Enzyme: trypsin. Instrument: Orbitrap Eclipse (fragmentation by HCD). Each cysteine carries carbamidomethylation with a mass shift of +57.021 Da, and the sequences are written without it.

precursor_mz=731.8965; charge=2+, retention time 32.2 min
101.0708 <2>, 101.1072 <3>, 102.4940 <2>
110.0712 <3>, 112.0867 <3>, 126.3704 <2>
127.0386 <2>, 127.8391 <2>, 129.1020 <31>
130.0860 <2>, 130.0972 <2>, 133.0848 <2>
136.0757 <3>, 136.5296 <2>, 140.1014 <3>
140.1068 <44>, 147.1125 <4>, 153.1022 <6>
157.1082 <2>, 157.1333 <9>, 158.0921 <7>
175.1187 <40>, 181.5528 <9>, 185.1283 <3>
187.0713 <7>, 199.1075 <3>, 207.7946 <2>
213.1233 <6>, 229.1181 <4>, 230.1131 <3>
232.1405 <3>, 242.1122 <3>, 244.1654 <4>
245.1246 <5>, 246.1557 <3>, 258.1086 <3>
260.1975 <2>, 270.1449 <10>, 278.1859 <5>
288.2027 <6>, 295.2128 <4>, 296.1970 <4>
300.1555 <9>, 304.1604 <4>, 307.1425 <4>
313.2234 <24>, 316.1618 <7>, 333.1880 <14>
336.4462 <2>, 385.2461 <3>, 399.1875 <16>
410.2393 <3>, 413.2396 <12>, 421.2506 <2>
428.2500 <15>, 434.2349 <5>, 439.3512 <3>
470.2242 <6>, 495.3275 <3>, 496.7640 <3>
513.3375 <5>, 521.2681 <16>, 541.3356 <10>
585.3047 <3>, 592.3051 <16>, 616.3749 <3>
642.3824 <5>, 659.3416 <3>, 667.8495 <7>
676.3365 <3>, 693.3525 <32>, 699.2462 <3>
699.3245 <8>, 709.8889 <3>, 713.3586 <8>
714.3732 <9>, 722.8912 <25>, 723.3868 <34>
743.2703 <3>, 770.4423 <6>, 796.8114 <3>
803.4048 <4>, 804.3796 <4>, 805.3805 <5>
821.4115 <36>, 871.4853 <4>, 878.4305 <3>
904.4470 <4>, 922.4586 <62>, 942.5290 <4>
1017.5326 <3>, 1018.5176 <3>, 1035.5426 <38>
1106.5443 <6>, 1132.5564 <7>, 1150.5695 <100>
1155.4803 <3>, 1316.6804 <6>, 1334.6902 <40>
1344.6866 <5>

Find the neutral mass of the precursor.
1461.778 Da, calculated as (m/z − 1.00728) × 2.

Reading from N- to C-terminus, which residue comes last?
R, arginine.

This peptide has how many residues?
It contains 13 residues.

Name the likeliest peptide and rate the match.
KK[+56.0262]DLTQTASSTAR
Probability correct: 0.85
Lower-ranked matches: none of these (prob. 0.15)

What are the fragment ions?
101.07 (imm. Q); 101.11 (a1); 112.09 (imm. R-NH3); 157.11 (y1-H2O); 158.09 (y1-NH3); 175.12 (y1); 229.12 (int. DL); 230.11 (int. TQ); 246.16 (y2); 295.21 (b2-H2O); 296.20 (b2-NH3); 300.16 (int. K[+56.0262]D); 313.22 (b2); 410.24 (b3-H2O); 413.24 (int. K[+56.0262]DL); 428.25 (b3); 434.23 (y4); 513.34 (a4); 521.27 (y5); 541.34 (b4); 592.31 (y6); 642.38 (b5); 659.34 (y12-NH3++); 667.85 (y12++); 693.35 (y7); 722.89 (p-H2O++); 723.39 (p-NH3++); 770.44 (b6); 803.40 (y8-H2O); 804.38 (y8-NH3); 821.41 (y8); 871.49 (b7); 904.45 (y9-H2O); 922.46 (y9); 942.53 (b8); 1017.53 (y10-H2O); 1018.52 (y10-NH3); 1035.54 (y10); 1132.56 (y11-H2O); 1150.57 (y11); 1316.68 (y12-H2O); 1334.69 (y12)

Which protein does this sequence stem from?
Myoferlin (MYOF, Q9NZM1, Homo sapiens), residues 1028 to 1040.

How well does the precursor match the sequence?
theoretical_mz=731.8966; error=-0.2 ppm.